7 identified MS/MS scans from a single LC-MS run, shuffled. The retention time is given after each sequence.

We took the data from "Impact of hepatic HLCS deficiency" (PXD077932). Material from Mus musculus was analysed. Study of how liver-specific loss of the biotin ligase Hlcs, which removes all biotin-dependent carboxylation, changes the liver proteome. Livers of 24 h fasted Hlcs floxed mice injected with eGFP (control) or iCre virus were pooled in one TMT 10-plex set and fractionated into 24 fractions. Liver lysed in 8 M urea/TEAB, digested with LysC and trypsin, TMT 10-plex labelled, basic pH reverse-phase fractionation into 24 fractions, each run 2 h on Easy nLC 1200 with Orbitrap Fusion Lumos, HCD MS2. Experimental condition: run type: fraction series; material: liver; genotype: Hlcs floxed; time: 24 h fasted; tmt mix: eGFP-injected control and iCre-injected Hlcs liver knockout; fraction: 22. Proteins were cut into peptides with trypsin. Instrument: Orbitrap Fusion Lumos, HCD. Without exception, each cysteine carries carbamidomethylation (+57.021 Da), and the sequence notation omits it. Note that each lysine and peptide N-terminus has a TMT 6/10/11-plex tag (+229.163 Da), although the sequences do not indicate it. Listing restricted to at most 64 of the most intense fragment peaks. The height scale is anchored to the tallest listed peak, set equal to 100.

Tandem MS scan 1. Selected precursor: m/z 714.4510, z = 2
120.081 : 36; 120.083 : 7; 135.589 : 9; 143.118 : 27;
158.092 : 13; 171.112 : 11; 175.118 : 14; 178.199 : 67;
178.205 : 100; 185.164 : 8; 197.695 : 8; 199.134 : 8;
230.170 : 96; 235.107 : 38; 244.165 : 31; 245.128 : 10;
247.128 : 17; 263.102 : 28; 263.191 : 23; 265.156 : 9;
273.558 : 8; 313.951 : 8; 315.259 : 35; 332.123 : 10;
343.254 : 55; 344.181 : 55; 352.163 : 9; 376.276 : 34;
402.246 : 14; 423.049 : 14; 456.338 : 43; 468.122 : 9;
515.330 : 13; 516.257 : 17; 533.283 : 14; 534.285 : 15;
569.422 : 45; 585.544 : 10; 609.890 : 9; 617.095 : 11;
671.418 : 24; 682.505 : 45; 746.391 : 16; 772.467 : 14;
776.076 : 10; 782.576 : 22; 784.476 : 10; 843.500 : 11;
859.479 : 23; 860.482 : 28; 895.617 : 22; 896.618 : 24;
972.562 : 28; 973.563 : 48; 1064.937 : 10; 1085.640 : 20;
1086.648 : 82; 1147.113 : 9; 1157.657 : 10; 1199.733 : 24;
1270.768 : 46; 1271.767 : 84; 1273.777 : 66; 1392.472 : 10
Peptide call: LLILVNPFGGR
Estimated confidence: secure, 99%
Could also be: none in contention
Peak labels: 230.170: intact tag, 343.254: b_1, 682.505: b_4, 569.422: b_3, 456.338: b_2, 120.081: immonium F, 315.259: a_1, 972.562: y_9, 896.618: b_6+i, 859.479: y_8, 895.617: b_6, 1085.640: y_10, 516.257: y_5-17, 746.391: y_7, 533.283: y_5, 175.118: y_1, 158.092: y_1-17
Retention time: 77.6 min

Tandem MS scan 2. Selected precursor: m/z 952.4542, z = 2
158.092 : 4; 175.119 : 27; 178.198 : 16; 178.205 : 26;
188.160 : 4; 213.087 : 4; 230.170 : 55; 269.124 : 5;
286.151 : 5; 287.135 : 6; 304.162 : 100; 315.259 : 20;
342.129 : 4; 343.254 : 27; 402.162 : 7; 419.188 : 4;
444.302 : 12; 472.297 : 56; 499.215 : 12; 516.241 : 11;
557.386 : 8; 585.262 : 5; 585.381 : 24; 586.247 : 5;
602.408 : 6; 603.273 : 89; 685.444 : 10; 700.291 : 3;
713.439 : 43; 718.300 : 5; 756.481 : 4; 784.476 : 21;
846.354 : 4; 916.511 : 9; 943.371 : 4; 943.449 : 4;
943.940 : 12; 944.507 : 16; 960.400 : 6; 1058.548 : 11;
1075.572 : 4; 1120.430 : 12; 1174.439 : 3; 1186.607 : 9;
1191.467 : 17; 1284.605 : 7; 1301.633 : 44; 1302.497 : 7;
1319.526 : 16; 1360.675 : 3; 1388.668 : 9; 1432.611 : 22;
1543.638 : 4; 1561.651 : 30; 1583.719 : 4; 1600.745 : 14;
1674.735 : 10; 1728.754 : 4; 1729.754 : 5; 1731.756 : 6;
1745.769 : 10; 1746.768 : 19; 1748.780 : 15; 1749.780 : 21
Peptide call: IELQACNQDSPDER
Estimated confidence: secure, 99%
Could also be: none in contention
Peak labels: 304.162: y_2, 603.273: y_5, 472.297: b_2, 230.170: intact tag, 1301.633: b_9, 713.439: b_4, 1561.651: y_13, 175.119: y_1, 343.254: b_1, 585.381: b_3, 1432.611: y_12, 784.476: b_5, 315.259: a_1, 1191.467: y_10, 1319.526: y_11, 944.507: b_6, 1600.745: b_12, 499.215: y_4-17, 1120.430: y_9, 444.302: a_2, 943.940: precursor-17^2, 1058.548: b_7, 516.241: y_4, 685.444: a_4, 1186.607: b_8, 916.511: a_6, 1388.668: b_10, 557.386: a_3, 1302.497: y_11-17, 402.162: y_3-17, 1284.605: b_9-17, 960.400: y_8, 287.135: y_2-17, 286.151: y_2-18, 718.300: y_6, 585.262: y_5-18, 586.247: y_5-17, 342.129: int. PDE, 1583.719: b_12-17, 1543.638: y_13-18, 158.092: y_1-17, 943.449: precursor-18^2, 419.188: y_3, 943.371: y_8-17, 213.087: int. PD, 756.481: a_5, 846.354: y_7, 1174.439: y_10-17, 700.291: y_6-18, 1360.675: a_10
Retention time: 45.3 min

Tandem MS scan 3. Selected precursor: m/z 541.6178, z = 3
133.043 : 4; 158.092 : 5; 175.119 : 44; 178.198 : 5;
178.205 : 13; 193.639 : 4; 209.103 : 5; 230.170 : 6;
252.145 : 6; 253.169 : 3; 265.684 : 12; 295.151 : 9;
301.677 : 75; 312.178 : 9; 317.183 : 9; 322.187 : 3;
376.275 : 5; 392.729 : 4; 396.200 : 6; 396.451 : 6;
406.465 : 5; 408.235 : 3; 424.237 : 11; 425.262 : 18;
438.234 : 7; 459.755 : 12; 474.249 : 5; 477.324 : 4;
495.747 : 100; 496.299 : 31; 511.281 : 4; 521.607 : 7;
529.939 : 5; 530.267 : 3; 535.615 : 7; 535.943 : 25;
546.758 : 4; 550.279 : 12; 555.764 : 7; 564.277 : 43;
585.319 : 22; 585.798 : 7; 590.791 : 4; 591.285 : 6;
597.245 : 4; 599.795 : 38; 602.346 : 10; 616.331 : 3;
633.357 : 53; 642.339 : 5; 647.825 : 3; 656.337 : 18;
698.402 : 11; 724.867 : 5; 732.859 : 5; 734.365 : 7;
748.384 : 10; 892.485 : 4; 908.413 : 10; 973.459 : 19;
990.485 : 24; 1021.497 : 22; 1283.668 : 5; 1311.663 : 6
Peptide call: RTDLCDHALHR
Estimated confidence: secure, 99%
Could also be: none in contention
Peak labels: 495.747: b_6^2, 301.677: b_3^2, 633.357: y_5, 175.119: y_1, 564.277: b_7^2, 599.795: b_8^2, 496.299: y_4, 535.943: precursor-17^3, 990.485: b_6, 585.319: b_3-17, 1021.497: y_8, 973.459: b_6-17, 656.337: b_9^2, 425.262: y_3, 698.402: b_4-17, 748.384: y_6, 602.346: b_3, 908.413: y_7, 295.151: y_2-17, 312.178: y_2, 317.183: y_5^2, 555.764: b_7-17^2, 438.234: b_5^2, 535.615: precursor-18^3, 1311.663: b_9, 591.285: b_8-17^2, 230.170: intact tag, 158.092: y_1-17, 724.867: b_10^2, 209.103: int. HA, 1283.668: a_9, 590.791: b_8-18^2, 133.043: immonium C(cam), 193.639: b_1^2, 647.825: b_9-17^2, 616.331: y_5-17, 322.187: int. HAL, 408.235: y_3-17
Retention time: 24.2 min

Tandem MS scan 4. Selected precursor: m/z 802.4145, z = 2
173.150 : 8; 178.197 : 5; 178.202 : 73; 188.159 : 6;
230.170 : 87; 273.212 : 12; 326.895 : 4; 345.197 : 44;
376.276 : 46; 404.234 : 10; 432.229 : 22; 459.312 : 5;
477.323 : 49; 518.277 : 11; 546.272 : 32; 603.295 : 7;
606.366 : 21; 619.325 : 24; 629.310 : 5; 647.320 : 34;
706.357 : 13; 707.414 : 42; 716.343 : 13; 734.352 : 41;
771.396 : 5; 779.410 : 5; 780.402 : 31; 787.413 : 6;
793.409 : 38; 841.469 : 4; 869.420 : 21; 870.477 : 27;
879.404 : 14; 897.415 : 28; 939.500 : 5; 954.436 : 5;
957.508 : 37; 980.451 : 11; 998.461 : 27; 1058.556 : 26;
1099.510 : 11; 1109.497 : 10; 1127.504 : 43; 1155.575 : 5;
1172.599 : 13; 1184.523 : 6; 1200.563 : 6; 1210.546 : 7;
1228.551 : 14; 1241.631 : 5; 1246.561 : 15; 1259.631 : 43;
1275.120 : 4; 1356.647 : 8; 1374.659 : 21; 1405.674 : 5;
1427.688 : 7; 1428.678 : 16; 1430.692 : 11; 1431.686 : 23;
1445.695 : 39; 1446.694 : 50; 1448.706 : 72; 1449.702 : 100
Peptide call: DSNTSYTETK
Estimated confidence: secure, 99%
Could also be: none in contention
Peak labels: 230.170: intact tag, 477.323: y_2, 376.276: y_1, 345.197: b_1, 1259.631: y_9, 1127.504: b_8, 707.414: y_4, 734.352: b_5, 793.409: precursor-18^2, 957.508: y_6, 647.320: b_4, 546.272: b_3, 897.415: b_6, 870.477: y_5, 998.461: b_7, 1058.556: y_7, 619.325: a_4, 432.229: b_2, 869.420: a_6, 606.366: y_3, 879.404: b_6-18, 1228.551: b_9, 716.343: b_5-18, 1172.599: y_8, 706.357: a_5, 980.451: b_7-18, 518.277: a_3, 1099.510: a_8, 1109.497: b_8-18, 404.234: a_2, 1210.546: b_9-18, 1200.563: a_9, 939.500: y_6-18, 1241.631: y_9-18, 1155.575: y_8-17, 459.312: y_2-18, 629.310: b_4-18
Retention time: 29.5 min

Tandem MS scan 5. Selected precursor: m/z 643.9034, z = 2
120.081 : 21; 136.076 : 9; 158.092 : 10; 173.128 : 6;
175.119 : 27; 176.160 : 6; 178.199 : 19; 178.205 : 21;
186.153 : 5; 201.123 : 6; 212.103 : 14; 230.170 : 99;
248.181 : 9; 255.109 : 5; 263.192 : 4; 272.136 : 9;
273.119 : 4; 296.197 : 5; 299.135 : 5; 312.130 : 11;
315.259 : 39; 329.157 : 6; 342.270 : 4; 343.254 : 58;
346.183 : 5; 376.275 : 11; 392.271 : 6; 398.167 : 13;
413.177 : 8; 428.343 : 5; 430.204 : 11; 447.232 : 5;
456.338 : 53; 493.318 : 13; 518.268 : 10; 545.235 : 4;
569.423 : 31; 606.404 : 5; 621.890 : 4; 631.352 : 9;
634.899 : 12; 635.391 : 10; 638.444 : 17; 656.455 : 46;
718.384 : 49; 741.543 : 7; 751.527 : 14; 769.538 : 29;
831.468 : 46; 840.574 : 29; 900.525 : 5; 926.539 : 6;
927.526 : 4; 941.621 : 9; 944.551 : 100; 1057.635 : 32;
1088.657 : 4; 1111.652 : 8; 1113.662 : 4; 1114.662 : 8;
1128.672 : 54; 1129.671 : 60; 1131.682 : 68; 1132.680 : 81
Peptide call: ILISLATGNR
Estimated confidence: secure, 99%
Could also be: none in contention
Peak labels: 944.551: y_9, 230.170: intact tag, 343.254: b_1, 456.338: b_2, 718.384: y_7, 831.468: y_8, 656.455: b_4, 315.259: a_1, 569.423: b_3, 769.538: b_5, 840.574: b_6, 175.119: y_1, 638.444: b_4-18, 751.527: b_5-18, 634.899: precursor-18^2, 430.204: y_4-17, 635.391: precursor-17^2, 158.092: y_1-17, 518.268: y_5, 272.136: y_2-17, 941.621: b_7, 631.352: y_6, 741.543: a_5, 329.157: y_3-17, 201.123: int. IS, 173.128: int. IS-28, 926.539: y_9-18, 255.109: int. TGN-18, 428.343: a_2, 346.183: y_3, 447.232: y_4, 273.119: int. TGN, 927.526: y_9-17
Retention time: 66.3 min

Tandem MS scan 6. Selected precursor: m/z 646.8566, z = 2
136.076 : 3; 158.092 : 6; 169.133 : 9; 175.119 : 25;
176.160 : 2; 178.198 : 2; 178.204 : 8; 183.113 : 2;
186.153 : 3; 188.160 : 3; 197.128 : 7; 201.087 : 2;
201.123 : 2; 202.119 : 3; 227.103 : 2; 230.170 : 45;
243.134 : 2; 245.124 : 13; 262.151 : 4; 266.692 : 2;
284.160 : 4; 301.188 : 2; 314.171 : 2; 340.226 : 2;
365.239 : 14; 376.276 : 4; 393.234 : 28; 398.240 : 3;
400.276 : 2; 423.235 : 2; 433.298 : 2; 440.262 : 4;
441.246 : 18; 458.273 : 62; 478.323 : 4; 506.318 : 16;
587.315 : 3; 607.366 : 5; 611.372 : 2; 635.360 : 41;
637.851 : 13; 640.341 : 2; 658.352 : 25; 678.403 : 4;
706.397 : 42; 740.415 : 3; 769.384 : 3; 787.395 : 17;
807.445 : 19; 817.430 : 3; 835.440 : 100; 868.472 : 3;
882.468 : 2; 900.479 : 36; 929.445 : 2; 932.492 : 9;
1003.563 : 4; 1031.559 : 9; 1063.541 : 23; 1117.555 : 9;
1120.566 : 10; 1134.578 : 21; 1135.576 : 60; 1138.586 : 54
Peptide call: YLEAEPVSR
Estimated confidence: secure, 99%
Could also be: none in contention
Peak labels: 835.440: b_5, 458.273: y_4, 230.170: intact tag, 706.397: b_4, 635.360: b_3, 900.479: y_8, 393.234: b_1, 658.352: y_6, 175.119: y_1, 807.445: a_5, 441.246: y_4-17, 787.395: y_7, 506.318: b_2, 365.239: a_1, 637.851: precursor-18^2, 245.124: y_2-17, 169.133: int. PV-28, 932.492: b_6, 1031.559: b_7, 197.128: int. PV, 158.092: y_1-17, 607.366: a_3, 440.262: y_4-18, 478.323: a_2, 262.151: y_2, 1003.563: a_7, 678.403: a_4, 284.160: int. PVS, 136.076: immonium Y, 769.384: y_7-18, 817.430: b_5-18, 587.315: y_5, 640.341: y_6-18, 243.134: int. LE, 201.087: int. EA, 314.171: int. LEA, 227.103: int. EP, 882.468: y_8-18
Retention time: 44.1 min

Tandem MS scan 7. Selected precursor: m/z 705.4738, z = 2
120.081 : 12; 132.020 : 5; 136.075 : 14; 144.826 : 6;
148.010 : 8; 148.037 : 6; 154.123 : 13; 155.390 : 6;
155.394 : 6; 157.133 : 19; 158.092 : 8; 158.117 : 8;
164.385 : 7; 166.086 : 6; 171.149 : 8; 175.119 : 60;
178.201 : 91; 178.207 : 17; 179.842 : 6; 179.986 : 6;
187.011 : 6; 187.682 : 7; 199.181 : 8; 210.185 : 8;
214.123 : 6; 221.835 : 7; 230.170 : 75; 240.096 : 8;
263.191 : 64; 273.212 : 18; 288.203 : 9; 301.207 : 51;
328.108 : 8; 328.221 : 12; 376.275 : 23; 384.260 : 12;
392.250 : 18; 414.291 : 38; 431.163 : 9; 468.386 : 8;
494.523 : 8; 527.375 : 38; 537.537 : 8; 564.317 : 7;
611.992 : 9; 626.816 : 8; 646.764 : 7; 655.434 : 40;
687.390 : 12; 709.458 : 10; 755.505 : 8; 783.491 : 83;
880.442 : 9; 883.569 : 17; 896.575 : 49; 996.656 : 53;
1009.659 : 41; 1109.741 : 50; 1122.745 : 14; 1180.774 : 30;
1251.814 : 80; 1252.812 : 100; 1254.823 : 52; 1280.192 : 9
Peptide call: AILQQILLLR
Estimated confidence: secure, 99%
Could also be: none in contention
Peak labels: 783.491: b_5, 230.170: intact tag, 175.119: y_1, 996.656: y_8, 301.207: b_1, 1109.741: y_9, 896.575: b_6, 1009.659: b_7, 655.434: b_4, 414.291: b_2, 527.375: b_3, 273.212: a_1, 883.569: y_7, 1122.745: b_8, 384.260: y_3-17, 288.203: y_2, 755.505: y_6, 158.092: y_1-17
Retention time: 77.8 min